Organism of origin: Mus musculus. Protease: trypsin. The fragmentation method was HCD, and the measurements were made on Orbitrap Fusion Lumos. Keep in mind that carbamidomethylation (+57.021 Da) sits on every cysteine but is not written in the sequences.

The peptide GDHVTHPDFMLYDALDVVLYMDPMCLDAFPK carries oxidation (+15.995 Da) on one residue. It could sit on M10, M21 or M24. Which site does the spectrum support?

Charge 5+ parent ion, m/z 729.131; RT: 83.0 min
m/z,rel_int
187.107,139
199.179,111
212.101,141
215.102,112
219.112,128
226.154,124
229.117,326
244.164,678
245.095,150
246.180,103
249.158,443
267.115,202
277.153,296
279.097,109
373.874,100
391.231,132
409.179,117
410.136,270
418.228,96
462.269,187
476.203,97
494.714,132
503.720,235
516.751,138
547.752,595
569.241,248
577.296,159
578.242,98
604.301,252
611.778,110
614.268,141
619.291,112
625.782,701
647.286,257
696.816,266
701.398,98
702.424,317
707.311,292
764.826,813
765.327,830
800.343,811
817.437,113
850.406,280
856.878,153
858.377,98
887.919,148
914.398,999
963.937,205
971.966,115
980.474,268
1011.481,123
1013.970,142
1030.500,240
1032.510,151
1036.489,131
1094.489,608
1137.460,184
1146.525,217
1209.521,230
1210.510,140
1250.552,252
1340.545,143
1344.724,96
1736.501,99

Site = M24; peptide = GDHVTHPDFMLYDALDVVLYMDPM[Oxidation]CLDAFPK. The observation of y9^2+ at 547.752, y9 at 1094.489 and y10 at 1209.521 is consistent with M24 and inconsistent with M21. b13^2+ at 764.826, b14^2+ at 800.343 and b16^2+ at 914.398 will fit M24 but will not fit M10.

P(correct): 0.90
Alternative assignments: GDHVTHPDFMLYDALDVVLYMDP[Oxidation]MCLDAFPK | 0.05
Interpreted peaks under the best match:
| m/z | ion |
|---|---|
| 914.398 | b16^2+ |
| 765.327 | b13^2+ isotope |
| 764.826 | b13^2+ |
| 800.343 | b14^2+ |
| 625.782 | b11^2+ |
| 244.164 | y2 |
| 1094.489 | y9 |
| 547.752 | y9^2+ |
| 249.158 | internal LY-CO |
| 229.117 | internal LD |
| 277.153 | internal LY |
| 707.311 | b12^2+ |
| 850.406 | y7 |
| 410.136 | internal YMD |
| 647.286 | b6 |
| 1250.552 | b11 |
| 569.241 | b10^2+ |
| 1030.500 | y9-CH4SO |
| 503.720 | b9^2+ |
| 1209.521 | y10 |
| 963.937 | b17^2+ |
| 462.269 | y4 |
| 1137.460 | b10 |
| 577.296 | y5 |
| 856.878 | b15^2+ |
| 245.095 | internal PM[Oxidation] |
| 1340.545 | y11 |
| 187.107 | internal DV-CO |
| 494.714 | b9-H2O^2+ |
| 391.231 | y3 |
| 219.112 | internal AF |
| 226.154 | y2-H2O |
| 409.179 | b4 |
| 215.102 | internal DV |
| 619.291 | a6 |
| 279.097 | internal YD |